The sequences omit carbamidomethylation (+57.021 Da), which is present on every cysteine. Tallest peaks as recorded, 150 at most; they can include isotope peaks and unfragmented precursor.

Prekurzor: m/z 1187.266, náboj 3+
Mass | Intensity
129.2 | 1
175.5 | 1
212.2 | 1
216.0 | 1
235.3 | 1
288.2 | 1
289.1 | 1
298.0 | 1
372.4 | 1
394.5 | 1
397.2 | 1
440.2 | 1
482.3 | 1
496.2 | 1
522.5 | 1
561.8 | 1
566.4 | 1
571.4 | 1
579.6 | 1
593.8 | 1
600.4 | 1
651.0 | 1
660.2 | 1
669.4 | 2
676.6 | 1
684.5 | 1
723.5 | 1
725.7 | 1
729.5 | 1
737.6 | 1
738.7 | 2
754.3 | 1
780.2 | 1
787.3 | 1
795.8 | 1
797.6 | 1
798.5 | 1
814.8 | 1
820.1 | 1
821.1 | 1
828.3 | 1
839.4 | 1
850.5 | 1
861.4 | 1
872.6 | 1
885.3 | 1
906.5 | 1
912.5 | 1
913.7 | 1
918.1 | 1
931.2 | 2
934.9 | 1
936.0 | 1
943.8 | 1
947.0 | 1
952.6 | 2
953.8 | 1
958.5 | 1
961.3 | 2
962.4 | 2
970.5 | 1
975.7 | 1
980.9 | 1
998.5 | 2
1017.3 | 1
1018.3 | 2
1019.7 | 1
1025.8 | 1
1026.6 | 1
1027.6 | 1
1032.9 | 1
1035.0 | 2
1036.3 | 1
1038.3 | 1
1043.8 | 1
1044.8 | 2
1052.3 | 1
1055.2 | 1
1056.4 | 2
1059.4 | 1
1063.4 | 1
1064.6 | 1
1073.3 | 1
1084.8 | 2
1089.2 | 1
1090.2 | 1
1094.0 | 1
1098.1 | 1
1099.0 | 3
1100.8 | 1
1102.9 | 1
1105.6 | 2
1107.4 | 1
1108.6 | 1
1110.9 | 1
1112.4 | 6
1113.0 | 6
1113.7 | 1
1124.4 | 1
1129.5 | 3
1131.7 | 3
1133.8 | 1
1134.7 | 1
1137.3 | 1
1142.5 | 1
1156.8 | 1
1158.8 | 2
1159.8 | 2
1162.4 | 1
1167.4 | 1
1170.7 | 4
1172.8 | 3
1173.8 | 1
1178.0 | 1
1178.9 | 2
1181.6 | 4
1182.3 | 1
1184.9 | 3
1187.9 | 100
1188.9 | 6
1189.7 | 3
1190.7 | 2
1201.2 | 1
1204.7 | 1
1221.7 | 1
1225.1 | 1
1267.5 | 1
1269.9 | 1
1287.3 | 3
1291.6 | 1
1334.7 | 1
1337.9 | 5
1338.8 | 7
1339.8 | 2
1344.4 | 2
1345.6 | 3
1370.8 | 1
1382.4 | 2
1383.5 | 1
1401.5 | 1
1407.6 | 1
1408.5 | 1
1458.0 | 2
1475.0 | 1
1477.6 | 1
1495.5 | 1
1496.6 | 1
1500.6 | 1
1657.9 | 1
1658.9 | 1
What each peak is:
  216.0 b(3)
  288.2 y(2)
  571.4 y(5)
  669.4 y(13) 2+
  684.5 y(6)
  797.6 y(7)
  912.5 y(8)
  913.7 y(8) M+1
  1025.8 y(9)
  1052.3 y(20) 2+
  1112.4 b(21) 2+
  1129.5 b(33) 3+
  1181.6 prec-H2O 3+
  1337.9 y(13)
  1344.4 y(25) 2+
  1382.4 b(27) 2+
  1475.0 y(14)
  1495.5 b(29) 2+
  1657.9 b(16)
  1658.9 b(16) M+1
Hits: {"TGGQLGPFDDRTPDAEPIAFHPGASIDLLPGELR": "90%"}
Mods: none
Molecular formula: C158H243N43O51
Share of listed intensity explained: 13%
Protein: Alpha-1,4-glucan:maltose-1-phosphate maltosyltransferase (glgE, A0A1S1P9N9)
Position in protein: 425-458
Measured neutral mass: 3558.776 Da

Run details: The sample derives from Methylorubrum extorquens PA1. Sample conditions: strain: PA1; material: bacterial cells; setting: in planta (Arabidopsis thaliana phyllosphere). Enzyme used for proteolysis: trypsin. Run on Orbitrap Fusion, fragmented with HCD. Expect fragment mass errors of up to 0.5 m/z.